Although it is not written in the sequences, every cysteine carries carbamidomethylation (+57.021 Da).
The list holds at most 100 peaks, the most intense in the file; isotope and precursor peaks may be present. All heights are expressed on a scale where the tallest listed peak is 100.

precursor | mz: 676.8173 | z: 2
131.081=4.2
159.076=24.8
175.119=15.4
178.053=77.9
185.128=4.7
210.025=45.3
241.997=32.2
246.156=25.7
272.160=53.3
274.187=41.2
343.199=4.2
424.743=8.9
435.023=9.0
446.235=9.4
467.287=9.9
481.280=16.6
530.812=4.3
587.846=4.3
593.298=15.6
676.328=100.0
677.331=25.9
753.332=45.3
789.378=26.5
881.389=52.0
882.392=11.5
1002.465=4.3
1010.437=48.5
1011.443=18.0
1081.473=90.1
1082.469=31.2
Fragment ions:
131.08 → a(2)
159.08 → b(2)
175.12 → y(1)
185.13 → int AI
246.16 → y(2)
272.16 → b(3)
343.20 → b(4)
446.24 → y(4)
593.30 → y(5)
753.33 → y(6)
881.39 → y(7)
882.39 → y(7) iso1
1010.44 → y(8)
1011.44 → y(8) iso1
1081.47 → y(9)
1082.47 → y(9) iso1
Call: SAIAEQCFAEAR
How sure: moderate, 70%
Not ruled out: SALAEQCFAEAR (very low, 30%)
The sequence fits with Ile and with Leu.

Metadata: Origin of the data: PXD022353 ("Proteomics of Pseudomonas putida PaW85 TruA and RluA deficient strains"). Taxonomy: Pseudomonas putida KT2440. Experimental condition: strain: PaW85 (KT2440 isogenic); material: whole cells; genotype: truA deletion; medium: M9 glucose + casamino acids; time: mid-log phase. The peptides result from digestion with trypsin. The mass spectrometer used for acquisition was LTQ Orbitrap XL.